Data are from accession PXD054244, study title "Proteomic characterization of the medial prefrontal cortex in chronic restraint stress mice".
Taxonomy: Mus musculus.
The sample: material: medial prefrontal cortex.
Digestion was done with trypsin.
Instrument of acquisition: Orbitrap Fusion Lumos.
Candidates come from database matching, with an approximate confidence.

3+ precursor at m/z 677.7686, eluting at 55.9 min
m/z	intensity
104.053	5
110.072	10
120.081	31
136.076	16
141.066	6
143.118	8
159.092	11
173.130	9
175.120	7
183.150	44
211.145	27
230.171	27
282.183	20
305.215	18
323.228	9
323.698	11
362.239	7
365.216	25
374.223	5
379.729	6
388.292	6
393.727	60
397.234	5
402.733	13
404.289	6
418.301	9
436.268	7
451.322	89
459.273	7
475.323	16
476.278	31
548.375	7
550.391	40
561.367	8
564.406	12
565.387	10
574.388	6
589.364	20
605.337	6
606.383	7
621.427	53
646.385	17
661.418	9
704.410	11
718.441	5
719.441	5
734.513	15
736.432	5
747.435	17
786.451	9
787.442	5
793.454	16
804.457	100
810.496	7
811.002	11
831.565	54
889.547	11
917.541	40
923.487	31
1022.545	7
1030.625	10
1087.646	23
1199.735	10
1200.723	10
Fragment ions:
y1: 451.322
y2: 550.391
y3: 621.427
y4: 734.513
y5: 831.565
b1: 362.239
b2: 476.278
b3: 589.364
b4: 646.385
b5: 747.435
b6: 804.457
b7: 917.541
b8: 1030.625
b9: 1087.646
b10: 1200.723
b6-H2O: 786.451
a3: 561.367
a5: 719.441
a7: 889.547
int. LP-CO: 183.150
int. LP: 211.145
int. PLA: 282.183
tag ion: 305.215
Rank 1: (+304.21)-GNIGTGLLGLPLAVK(+304.21) - confident, 99%
PTMs: a TMTpro tag on the N-terminus and a TMTpro tag on K15
Mass error: +4.5 ppm
Backbone bonds with an ion: 14 of 14
Source protein: Proton-coupled amino acid transporter 1 (Slc36a1, Q8K4D3)
Residues: 58-72
Protein's organism: Mus musculus
Residues whose order the peaks leave open: none